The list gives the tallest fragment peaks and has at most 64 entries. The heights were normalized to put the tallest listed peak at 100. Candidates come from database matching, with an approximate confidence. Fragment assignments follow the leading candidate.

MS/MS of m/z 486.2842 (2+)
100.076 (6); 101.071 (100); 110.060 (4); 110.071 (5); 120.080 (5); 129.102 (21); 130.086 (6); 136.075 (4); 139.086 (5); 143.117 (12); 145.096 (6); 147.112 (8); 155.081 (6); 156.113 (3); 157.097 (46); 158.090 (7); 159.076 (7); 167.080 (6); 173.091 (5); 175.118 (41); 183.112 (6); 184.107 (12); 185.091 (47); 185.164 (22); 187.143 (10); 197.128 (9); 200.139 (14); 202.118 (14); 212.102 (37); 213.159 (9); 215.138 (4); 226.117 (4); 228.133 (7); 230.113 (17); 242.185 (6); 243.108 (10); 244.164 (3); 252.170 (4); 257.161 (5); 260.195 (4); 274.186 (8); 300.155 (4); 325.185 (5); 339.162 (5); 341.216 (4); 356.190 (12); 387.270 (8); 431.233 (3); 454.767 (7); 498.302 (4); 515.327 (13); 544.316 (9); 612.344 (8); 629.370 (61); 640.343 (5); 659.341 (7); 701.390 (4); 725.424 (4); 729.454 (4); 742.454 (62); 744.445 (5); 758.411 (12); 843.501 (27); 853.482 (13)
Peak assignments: 101.071 [a1], 742.454 [y6], 629.370 [y5], 175.118 [y1], 212.102 [b2-H2O], 843.501 [y7], 185.164 [internal-LV-CO], 230.113 [b2], 202.118 [a2], 200.139 [internal-IN-CO], 515.327 [y4], 356.190 [internal-INQ], 243.108 [internal-NQ], 187.143 [internal-TI-CO], 213.159 [internal-LV], 197.128 [internal-TI-H2O], 274.186 [y2], 387.270 [y3], 612.344 [y5-NH3], 158.090 [y1-NH3], 228.133 [internal-IN], 257.161 [y2-NH3], 325.185 [b3-H2O], 215.138 [internal-TI], 725.424 [y6-NH3], 341.216 [internal-QLV], 498.302 [y4-NH3]
Match: [+57.0215]-ATINQLVR
Chance of being right: 0.85
Could also be: another sequence or form (prob. 0.15)
Chemical formula: C41H74N14O13
Monoisotopic mass: 970.5560 Da
Error: -2.2 ppm
Explained intensity: 62%
Backbone bonds with an ion: 7 of 7
Precursor neutral mass: 970.554 Da
Residues whose order the peaks leave open: none

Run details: The digestion used trypsin. Which instrument and fragmentation? Q Exactive HF and HCD.